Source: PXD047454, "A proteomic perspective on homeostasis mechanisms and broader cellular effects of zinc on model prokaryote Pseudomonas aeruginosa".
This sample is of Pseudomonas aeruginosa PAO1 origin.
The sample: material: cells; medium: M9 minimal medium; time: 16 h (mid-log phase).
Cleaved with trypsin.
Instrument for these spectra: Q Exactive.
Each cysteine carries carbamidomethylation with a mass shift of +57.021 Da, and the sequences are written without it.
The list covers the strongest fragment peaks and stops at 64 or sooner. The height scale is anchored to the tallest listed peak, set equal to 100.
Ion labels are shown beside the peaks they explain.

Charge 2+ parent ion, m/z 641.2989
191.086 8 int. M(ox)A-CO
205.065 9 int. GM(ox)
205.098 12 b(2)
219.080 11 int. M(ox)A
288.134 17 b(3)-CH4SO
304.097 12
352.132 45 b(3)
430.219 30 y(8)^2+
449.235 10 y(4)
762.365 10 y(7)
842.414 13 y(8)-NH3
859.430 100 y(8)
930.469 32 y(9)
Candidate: FGM(ox)APNQATNSK
Match probability: 90%
Modified residues: oxidation on M3; Calculated monoisotopic mass: 1280.5819 Da; Precursor error: +1.0 ppm; Share of listed intensity explained: 96%; Backbone bonds with an ion: 5 of 11; Protein's organism: Pseudomonas aeruginosa; Neutral mass: 1280.583 Da; Order not shown by the fragments: F1-G2, N6-A8, T9-K12